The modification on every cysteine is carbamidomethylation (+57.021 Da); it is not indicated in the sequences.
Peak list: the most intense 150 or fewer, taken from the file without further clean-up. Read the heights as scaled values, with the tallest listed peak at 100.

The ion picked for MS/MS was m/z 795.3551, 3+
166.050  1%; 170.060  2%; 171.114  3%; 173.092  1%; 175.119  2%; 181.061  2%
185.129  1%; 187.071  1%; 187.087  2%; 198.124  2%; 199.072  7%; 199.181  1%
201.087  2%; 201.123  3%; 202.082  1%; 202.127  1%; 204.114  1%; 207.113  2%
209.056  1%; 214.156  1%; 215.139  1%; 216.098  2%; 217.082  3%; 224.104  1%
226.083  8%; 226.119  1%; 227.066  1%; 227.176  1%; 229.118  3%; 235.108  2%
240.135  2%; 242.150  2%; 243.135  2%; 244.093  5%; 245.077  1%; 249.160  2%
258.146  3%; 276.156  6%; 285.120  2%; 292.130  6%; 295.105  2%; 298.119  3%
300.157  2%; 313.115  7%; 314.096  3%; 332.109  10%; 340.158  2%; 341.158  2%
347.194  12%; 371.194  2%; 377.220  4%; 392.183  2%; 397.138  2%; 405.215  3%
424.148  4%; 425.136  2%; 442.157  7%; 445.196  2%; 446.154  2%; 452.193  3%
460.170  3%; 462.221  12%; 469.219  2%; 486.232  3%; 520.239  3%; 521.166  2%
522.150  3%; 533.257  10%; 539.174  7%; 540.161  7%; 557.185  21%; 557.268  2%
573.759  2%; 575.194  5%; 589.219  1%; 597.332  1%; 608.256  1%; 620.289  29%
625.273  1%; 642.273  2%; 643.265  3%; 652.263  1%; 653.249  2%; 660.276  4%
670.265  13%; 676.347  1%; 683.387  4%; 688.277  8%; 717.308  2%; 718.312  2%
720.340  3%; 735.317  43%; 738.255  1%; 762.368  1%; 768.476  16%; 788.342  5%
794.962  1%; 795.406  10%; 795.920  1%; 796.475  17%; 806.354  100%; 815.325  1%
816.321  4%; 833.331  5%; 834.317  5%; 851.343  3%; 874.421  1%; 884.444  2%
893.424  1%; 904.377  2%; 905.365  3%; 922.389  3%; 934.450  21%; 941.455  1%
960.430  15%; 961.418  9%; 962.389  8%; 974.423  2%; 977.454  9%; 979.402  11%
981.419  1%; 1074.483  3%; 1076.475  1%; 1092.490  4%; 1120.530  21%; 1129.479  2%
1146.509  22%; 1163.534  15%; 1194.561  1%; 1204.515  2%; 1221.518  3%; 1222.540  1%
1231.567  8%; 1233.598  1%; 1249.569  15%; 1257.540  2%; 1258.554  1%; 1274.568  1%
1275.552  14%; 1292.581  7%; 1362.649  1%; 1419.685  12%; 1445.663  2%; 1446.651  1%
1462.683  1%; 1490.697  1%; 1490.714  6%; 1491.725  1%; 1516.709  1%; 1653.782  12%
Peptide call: ENSEDIYAGIEWK(+43.01)ADSADAEK
Estimated probability: 90%
Alternatives: none in contention
PTMs: carbamylation on K13
Molecular formula: C101H150N26O41
Precursor mass error: -0.7 ppm
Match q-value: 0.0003
Neutral mass: 2383.043 Da
Peak labels: 276.156 y2 +EK, 347.194 y3 +A, 462.221 y4 +D, 533.257 y5 +A, 620.289 y6 +S, 735.317 y7 +D, 806.354 y8 +A, 977.454 y9 +K(+43.01), 1163.534 y10 +W, 1292.581 y11 +E, 1462.683 y13 +GI, 244.093 b2 +EN, 460.170 b4 +SE, 575.194 b5 +D, 688.277 b6 +I, 851.343 b7 +Y, 922.389 b8 +A, 979.402 b9 +G, 1092.490 b10 +I, 1221.518 b11 +E, 258.146 y2-H2O, 445.196 y4-NH3, 717.308 y7-H2O, 788.342 y8-H2O, 960.430 y9-NH3, 1146.509 y10-NH3, 573.759 y10-NH3++, 1274.568 y11-H2O, 1275.552 y11-NH3, 1445.663 y13-NH3, 226.083 b2-H2O, 227.066 b2-NH3, 313.115 b3-H2O, 314.096 b3-NH3, 442.157 b4-H2O, 557.185 b5-H2O, 670.265 b6-H2O, 833.331 b7-H2O, 834.317 b7-NH3, 904.377 b8-H2O, 1074.483 b10-H2O, 216.098 a2, 171.114 internal-GI, 173.092 internal-AE-CO, 187.071 internal-AD, 199.072 internal-SE-H2O, 201.087 internal-AE, 201.123 internal-DI-CO, 202.082 internal-NS, 207.113 internal-YA-CO, 215.139 internal-IE-CO, 217.082 internal-SE, 229.118 internal-DI, 235.108 internal-YA, 242.150 internal-AGI, 243.135 internal-IE, 245.077 internal-ED, 292.130 internal-YAG, 300.157 internal-GIE, 332.109 internal-SED, 371.194 internal-AGIE, 392.183 internal-DIY, 405.215 internal-IYAG, 446.154 internal-NSED, 486.232 internal-GIEW, 202.127 internal-DI-CO isotope

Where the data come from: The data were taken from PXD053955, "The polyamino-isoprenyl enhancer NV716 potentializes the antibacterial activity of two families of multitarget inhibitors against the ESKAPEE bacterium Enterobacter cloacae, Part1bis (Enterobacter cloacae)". Sample source (organism): Enterobacter cloacae. Digestion enzyme: trypsin. The instrument used was Q Exactive Plus. Fragment m/z values are singly charged equivalents where a charge could be assigned, and as recorded otherwise.